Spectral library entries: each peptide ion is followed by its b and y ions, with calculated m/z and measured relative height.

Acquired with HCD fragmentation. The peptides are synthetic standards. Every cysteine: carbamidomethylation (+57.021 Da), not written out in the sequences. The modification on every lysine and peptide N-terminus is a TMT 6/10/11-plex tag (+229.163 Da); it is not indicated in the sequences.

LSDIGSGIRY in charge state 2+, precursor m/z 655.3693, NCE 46
(182.08 30) "y1+";
(338.18 60) "y2+";
(343.25 150) "b1+";
(430.29 90) "b2+";
(451.27 20) "y3+";
(508.29 30) "y4+";
(545.31 1000) "b3+";
(564.83 20) "b9++";
(595.32 30) "y5+";
(652.34 60) "y6+";
(658.40 140) "b4+";
(715.42 210) "b5+";
(765.43 400) "y7+";
(802.45 140) "b6+";
(859.47 240) "b7+";
(967.48 50) "y9+"

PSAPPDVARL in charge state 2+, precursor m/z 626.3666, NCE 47
(132.10 40) "y1+";
(288.20 90) "y2+";
(359.24 90) "y3+";
(414.26 670) "b2+";
(458.31 930) "y4+";
(485.29 1000) "b3+";
(560.82 10) "b9++";
(573.34 40) "y5+";
(582.34 110) "b4+";
(670.39 50) "y6+";
(767.44 210) "y7+";
(794.42 530) "b6+";
(838.48 50) "y8+";
(893.49 30) "b7+";
(925.51 40) "y9+"

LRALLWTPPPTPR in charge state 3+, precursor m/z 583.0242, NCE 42
(175.12 220) "y1+";
(235.64 90) "y4++";
(250.18 200) "b2++";
(272.17 250) "y2+";
(284.17 680) "y5++";
(285.70 130) "b3++";
(332.69 270) "y6++";
(342.24 220) "b4++";
(343.25 80) "b1+";
(373.22 40) "y3+";
(398.78 330) "b5++";
(470.27 600) "y4+";
(491.82 370) "b6++";
(499.36 70) "b2+";
(542.35 580) "b7++";
(567.32 970) "y5+";
(570.39 40) "b3+";
(590.87 70) "b8++";
(639.40 30) "b9++";
(664.38 1000) "y6+";
(683.48 130) "b4+";
(765.43 150) "y7+";
(786.98 20) "b12++";
(796.56 240) "b5+";
(951.50 60) "y8+";
(982.64 70) "b6+";
(1064.59 20) "y9+";
(1083.69 60) "b7+";
(1177.67 10) "y10+";
(1248.71 10) "y11+"

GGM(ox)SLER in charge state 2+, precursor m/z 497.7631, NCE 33
(175.12 1000) "y1+";
(287.19 50) "b1+";
(304.16 20) "y2+";
(344.21 40) "b2+";
(417.25 110) "y3+";
(491.25 60) "b3+";
(504.28 110) "y4+";
(578.28 170) "b4+";
(691.36 170) "b5+";
(820.41 180) "b6+"

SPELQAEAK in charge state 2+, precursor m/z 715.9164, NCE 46
(317.20 1000) "b1+";
(376.28 680) "y1+";
(447.31 570) "y2+";
(543.30 820) "b3+";
(576.36 290) "y3+";
(647.39 370) "y4+";
(656.38 340) "b4+";
(775.45 170) "y5+";
(784.44 400) "b5+";
(855.48 170) "b6+";
(888.54 110) "y6+";
(984.52 150) "b7+";
(1114.63 210) "y8+"

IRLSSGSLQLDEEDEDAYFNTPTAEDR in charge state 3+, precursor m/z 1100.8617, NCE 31
(175.12 150) "y1+";
(290.15 110) "y2+";
(343.25 20) "b1+";
(344.67 20) "y6++";
(395.19 10) "y7++";
(419.19 60) "y3+";
(465.78 20) "b7++";
(490.23 60) "y4+";
(499.36 10) "b2+";
(522.32 40) "b8++";
(586.35 400) "b9++";
(591.27 50) "y5+";
(642.90 170) "b10++";
(688.33 630) "y6+";
(699.47 20) "b4+";
(700.41 770) "b11++";
(764.93 280) "b12++";
(786.50 20) "b5+";
(789.37 220) "y7+";
(829.45 280) "b13++";
(843.52 10) "b6+";
(886.97 620) "b14++";
(903.42 390) "y8+";
(930.56 30) "b7+";
(951.49 260) "b15++";
(1009.00 1000) "b16++";
(1043.64 90) "b8+";
(1044.52 640) "b17++";
(1050.49 550) "y9+";
(1126.05 450) "b18++";
(1171.70 130) "b9+";
(1199.58 160) "b19++";
(1213.55 320) "y10+";
(1256.61 210) "b20++";
(1284.59 280) "y11+";
(1307.13 140) "b21++";
(1406.18 10) "b23++";
(1479.67 10) "y26++";
(1506.22 30) "b25++";
(1528.66 110) "y13+";
(1563.73 40) "b26++";
(1643.68 80) "y14+";
(1657.90 20) "b13+";
(1772.72 40) "y15+";
(1901.77 50) "y16+"

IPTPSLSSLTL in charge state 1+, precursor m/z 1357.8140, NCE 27
(343.25 430) "b1+";
(440.31 30) "b2+";
(541.35 310) "b3+";
(633.38 10) "y6+";
(725.44 80) "b5+";
(817.47 300) "y8+";
(838.52 170) "b6+";
(918.51 10) "y9+";
(925.56 130) "b7+";
(1012.59 110) "b8+";
(1015.57 1000) "y10+";
(1125.67 290) "b9+";
(1226.72 210) "b10+"

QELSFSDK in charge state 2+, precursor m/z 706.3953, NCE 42
(358.23 770) "b1+";
(376.28 1000) "y1+";
(487.27 930) "b2+";
(491.30 150) "y2+";
(578.33 220) "y3+";
(600.36 310) "b3+";
(687.39 270) "b4+";
(725.40 130) "y4+";
(812.44 150) "y5+";
(834.46 50) "b5+";
(921.49 30) "b6+";
(925.52 60) "y6+";
(1036.51 80) "b7+";
(1054.56 70) "y7+"

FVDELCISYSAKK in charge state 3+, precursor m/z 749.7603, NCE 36
(376.28 1000) "y1+";
(377.24 539) "b1+";
(402.79 231) "y3++";
(446.31 308) "y4++";
(476.31 308) "b2+";
(527.84 308) "y5++";
(571.35 461) "y6++";
(591.33 846) "b3+";
(627.89 231) "y7++";
(707.91 385) "y8++";
(720.38 846) "b4+";
(733.53 231) "y2+";
(764.45 385) "y9++";
(804.57 231) "y3+";
(828.97 692) "y10++";
(833.46 769) "b5+";
(886.49 461) "y11++";
(891.60 539) "y4+";
(936.02 615) "y12++";
(936.50 539) "b12++";
(993.49 615) "b6+";
(1054.67 231) "y5+";
(1106.58 308) "b7+";
(1141.70 769) "y6+";
(1193.61 231) "b8+";
(1254.78 154) "y7+";
(1414.81 154) "y8+"

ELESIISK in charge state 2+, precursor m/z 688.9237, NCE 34
(359.21 1000) "b1+";
(376.28 430) "y1+";
(463.31 900) "y2+";
(472.30 450) "b2+";
(576.39 690) "y3+";
(601.34 780) "b3+";
(776.51 660) "y5+";
(801.46 620) "b5+";
(905.55 360) "y6+";
(914.54 440) "b6+";
(1001.57 120) "b7+";
(1018.63 370) "y7+"

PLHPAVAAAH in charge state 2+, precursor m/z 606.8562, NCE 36
(156.08 1000) "y1+";
(227.11 160) "y2+";
(298.15 70) "y3+";
(369.19 40) "y4+";
(373.23 230) "b5++";
(422.77 170) "b6++";
(440.31 130) "b2+";
(458.28 240) "b7++";
(468.26 10) "y5+";
(493.80 100) "b8++";
(529.32 30) "b9++";
(577.37 360) "b3+";
(636.35 40) "y7+";
(674.42 20) "b4+";
(745.46 60) "b5+";
(844.52 80) "b6+";
(915.56 90) "b7+";
(986.60 100) "b8+";
(1057.64 80) "b9+"

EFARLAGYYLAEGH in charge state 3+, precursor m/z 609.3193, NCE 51
(156.08 1000) "y1+";
(213.10 220) "y2+";
(342.14 20) "y3+";
(359.21 140) "b1+";
(367.21 60) "b4++";
(459.27 20) "b6++";
(487.78 80) "b7++";
(506.28 110) "b2+";
(569.32 70) "b8++";
(577.32 90) "b3+";
(650.85 40) "b9++";
(733.42 10) "b4+";
(974.56 30) "b7+";
(1137.63 20) "b8+";
(1300.69 10) "b9+"

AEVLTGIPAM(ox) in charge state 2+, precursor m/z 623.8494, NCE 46
(166.05 720) "y1+";
(237.09 530) "y2+";
(301.21 210) "b1+";
(334.14 300) "y3+";
(430.25 1000) "b2+";
(529.32 850) "b3+";
(642.40 460) "b4+";
(743.45 270) "b5+";
(800.47 310) "b6+";
(913.56 20) "b7+"

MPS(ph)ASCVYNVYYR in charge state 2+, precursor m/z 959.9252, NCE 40
(175.12 610) "y1+";
(338.18 100) "y2+";
(361.21 1000) "b1+";
(458.26 40) "b2+";
(501.25 120) "y3+";
(600.31 90) "y4+";
(714.36 70) "y5+";
(877.42 120) "y6+";
(976.49 50) "y7+";
(1136.52 40) "y8+";
(1223.55 50) "y9+";
(1294.59 50) "y10+"